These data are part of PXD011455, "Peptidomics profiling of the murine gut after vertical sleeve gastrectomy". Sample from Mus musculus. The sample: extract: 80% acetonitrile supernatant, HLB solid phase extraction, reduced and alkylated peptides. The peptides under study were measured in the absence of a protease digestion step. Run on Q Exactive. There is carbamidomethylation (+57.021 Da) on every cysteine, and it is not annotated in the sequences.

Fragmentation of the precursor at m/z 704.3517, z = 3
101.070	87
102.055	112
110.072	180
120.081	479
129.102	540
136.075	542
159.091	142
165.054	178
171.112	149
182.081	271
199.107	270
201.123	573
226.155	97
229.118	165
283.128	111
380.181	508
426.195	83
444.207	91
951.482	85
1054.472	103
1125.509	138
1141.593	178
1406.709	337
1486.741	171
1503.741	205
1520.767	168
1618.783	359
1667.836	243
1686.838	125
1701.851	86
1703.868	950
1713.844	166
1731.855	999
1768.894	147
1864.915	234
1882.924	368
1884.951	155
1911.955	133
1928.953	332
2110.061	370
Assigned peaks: y1 182.081, y2 283.128, y3 380.181, y9 1054.472, y10 1125.509, y14 1520.767, y15 1667.836, y16 1768.894, y17 1882.924, b2 229.118, b4 444.207, b15 1618.783, b16 1731.855, y14-NH3 1503.741, y17-H2O 1864.915, b4-H2O 426.195, b16-H2O 1713.844, b18-H2O 1911.955, a2 201.123, a16 1703.868, int(GI) 171.112, int(PT) 199.107, int(PK) 226.155, Imm-F 120.081, Imm-Y 136.075
Best candidate: DLNTFGPKIAGMCRGIPTY
Posterior probability: 99%
Elemental formula: C93H147N25O27S2 | Calculated mass: 2110.0340 Da | Mass error: -0.3 ppm | Bonds covered: 10 of 18 | Source protein: Gastrokine-1 (Gkn1, Q9CR36) | Observed mass: 2110.033 Da